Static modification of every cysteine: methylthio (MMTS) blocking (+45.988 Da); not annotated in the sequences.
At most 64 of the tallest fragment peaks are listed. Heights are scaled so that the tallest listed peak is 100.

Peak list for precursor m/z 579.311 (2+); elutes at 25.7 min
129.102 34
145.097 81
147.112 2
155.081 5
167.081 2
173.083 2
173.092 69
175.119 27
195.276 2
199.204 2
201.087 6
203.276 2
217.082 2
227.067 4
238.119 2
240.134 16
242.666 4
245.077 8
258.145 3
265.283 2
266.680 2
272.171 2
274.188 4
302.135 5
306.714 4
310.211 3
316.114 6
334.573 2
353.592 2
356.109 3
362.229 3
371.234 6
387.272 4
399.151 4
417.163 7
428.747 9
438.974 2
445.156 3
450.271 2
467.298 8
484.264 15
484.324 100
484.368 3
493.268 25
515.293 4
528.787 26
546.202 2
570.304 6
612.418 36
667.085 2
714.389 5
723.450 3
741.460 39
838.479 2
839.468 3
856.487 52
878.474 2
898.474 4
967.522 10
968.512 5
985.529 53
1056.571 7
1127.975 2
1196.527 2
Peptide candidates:
- TAEDEKPLVR (99%)
Chemical formula: C49H84N14O18 | Theoretical neutral mass: 1156.6088 Da | Share of listed intensity explained: 88% | Order taken from the database: none
Fragment matches:
145.097 a2
155.081 b2-H2O
173.092 b2
175.119 y1
201.087 int. AE
217.082 int. ED-CO
227.067 int. ED-H2O
240.134 int. EK-H2O
245.077 int. ED
258.145 int. EK
274.188 y2
302.135 b3
306.714 y5++
310.211 int. PLV
316.114 int. AED
362.229 y6-H2O++
371.234 y6++
387.272 y3
399.151 b4-H2O
417.163 b4
428.747 y7++
445.156 int. AEDE
467.298 y4-NH3
484.264 y8-H2O++
484.324 y4
493.268 y8++
528.787 y9++
546.202 b5
570.304 precursor-H2O++
612.418 y5
723.450 y6-H2O
741.460 y6
838.479 y7-H2O
839.468 y7-NH3
856.487 y7
967.522 y8-H2O
968.512 y8-NH3
985.529 y8
1056.571 y9

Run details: Organism(s): Marchantia polymorpha. The digesting enzyme was trypsin. Setup: Orbitrap Exploris 480, HCD.